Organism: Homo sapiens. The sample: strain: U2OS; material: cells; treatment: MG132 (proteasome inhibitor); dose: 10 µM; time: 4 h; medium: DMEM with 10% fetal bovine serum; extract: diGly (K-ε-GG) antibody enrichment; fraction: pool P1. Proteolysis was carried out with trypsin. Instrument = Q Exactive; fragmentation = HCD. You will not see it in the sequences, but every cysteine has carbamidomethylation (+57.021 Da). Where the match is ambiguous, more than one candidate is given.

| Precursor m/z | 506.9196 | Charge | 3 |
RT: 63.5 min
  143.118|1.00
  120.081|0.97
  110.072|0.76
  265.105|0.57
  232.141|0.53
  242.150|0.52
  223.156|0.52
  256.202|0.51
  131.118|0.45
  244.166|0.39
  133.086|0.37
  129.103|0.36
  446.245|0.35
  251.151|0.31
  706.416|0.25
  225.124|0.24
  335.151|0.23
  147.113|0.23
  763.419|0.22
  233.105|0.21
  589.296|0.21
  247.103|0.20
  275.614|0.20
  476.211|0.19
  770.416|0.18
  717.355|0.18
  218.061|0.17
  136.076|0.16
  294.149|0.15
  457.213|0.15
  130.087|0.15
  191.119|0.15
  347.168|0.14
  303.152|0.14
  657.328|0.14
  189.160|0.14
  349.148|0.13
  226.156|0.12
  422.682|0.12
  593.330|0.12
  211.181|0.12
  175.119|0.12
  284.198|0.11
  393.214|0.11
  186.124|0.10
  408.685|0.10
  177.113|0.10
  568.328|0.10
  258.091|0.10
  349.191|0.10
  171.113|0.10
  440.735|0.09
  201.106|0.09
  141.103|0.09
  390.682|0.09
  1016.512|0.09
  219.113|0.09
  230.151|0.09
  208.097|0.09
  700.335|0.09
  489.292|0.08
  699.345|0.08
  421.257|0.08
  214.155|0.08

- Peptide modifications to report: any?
  Yes, the peptide bears oxidation on M3.

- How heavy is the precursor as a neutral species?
  First m/z − 1.00728, then × 3: 1517.737 Da.

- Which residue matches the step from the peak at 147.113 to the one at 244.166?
  A gap of 97.053 fits proline (P), residue mass 97.053.

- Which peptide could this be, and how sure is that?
  HAM[Oxidation]HGFFVQGFPK, probability 0.90

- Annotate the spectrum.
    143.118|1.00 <?>
  120.081|0.97 <immonium F>
  110.072|0.76 <immonium H>
  265.105|0.57 <?>
  232.141|0.53 <?>
  242.150|0.52 <?>
  223.156|0.52 <?>
  256.202|0.51 <?>
  131.118|0.45 <?>
  244.166|0.39 <y2+>
  133.086|0.37 <?>
  129.103|0.36 <y1-H2O+>
  446.245|0.35 <?>
  251.151|0.31 <?>
  706.416|0.25 <?>
  225.124|0.24 <?>
  335.151|0.23 <?>
  147.113|0.23 <y1+>
  763.419|0.22 <?>
  233.105|0.21 <?>
  589.296|0.21 <?>
  247.103|0.20 <b4++>
  275.614|0.20 <b5++>
  476.211|0.19 <?>
  770.416|0.18 <?>
  717.355|0.18 <?>
  218.061|0.17 <?>
  136.076|0.16 <?>
  294.149|0.15 <?>
  457.213|0.15 <?>
  130.087|0.15 <y1-NH3+>
  191.119|0.15 <?>
  347.168|0.14 <?>
  303.152|0.14 <?>
  657.328|0.14 <?>
  189.160|0.14 <?>
  349.148|0.13 <b6++>
  226.156|0.12 <y2-H2O+>
  422.682|0.12 <b7++>
  593.330|0.12 <?>
  211.181|0.12 <?>
  175.119|0.12 <?>
  284.198|0.11 <?>
  393.214|0.11 <?>
  186.124|0.10 <?>
  408.685|0.10 <?>
  177.113|0.10 <?>
  568.328|0.10 <?>
  258.091|0.10 <?>
  349.191|0.10 <?>
  171.113|0.10 <?>
  440.735|0.09 <?>
  201.106|0.09 <?>
  141.103|0.09 <?>
  390.682|0.09 <?>
  1016.512|0.09 <?>
  219.113|0.09 <?>
  230.151|0.09 <?>
  208.097|0.09 <?>
  700.335|0.09 <?>
  489.292|0.08 <?>
  699.345|0.08 <?>
  421.257|0.08 <?>
  214.155|0.08 <?>

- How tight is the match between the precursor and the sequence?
  Theoretical m/z = 506.9152, thus error = +8.7 ppm.